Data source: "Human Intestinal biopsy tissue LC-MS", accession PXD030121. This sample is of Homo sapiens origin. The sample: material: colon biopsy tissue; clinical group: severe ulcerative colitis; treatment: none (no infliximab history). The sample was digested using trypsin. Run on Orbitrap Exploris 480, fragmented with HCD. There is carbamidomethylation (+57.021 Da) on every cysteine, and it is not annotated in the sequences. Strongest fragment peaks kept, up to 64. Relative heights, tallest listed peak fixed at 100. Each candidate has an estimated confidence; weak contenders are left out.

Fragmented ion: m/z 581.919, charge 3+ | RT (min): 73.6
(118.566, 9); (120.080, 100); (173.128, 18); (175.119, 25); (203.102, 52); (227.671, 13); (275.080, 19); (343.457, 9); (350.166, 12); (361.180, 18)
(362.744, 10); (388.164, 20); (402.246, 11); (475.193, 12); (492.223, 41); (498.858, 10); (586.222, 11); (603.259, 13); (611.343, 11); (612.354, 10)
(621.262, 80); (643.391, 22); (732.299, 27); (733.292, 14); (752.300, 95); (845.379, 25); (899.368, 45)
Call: NCISEQLFMEMADR, 99%
PTMs: only the fixed ones; Explained intensity: 73%; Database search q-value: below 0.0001; From protein: Alpha-N-acetylgalactosaminidase (NAGA, P17050); Protein's organism: Homo sapiens; Neutral mass: 1742.735 Da
Interpreted peaks: imm. F at 120.080 | y6 at 752.300 | y5 at 621.262 | y7 at 899.368 | y4 at 492.223 | b6 at 732.299 | b7 at 845.379 | y1 at 175.119 | b3 at 388.164 | b2 at 275.080 | y3 at 361.180 | y5-H2O at 603.259 | b4 at 475.193 | b5-H2O at 586.222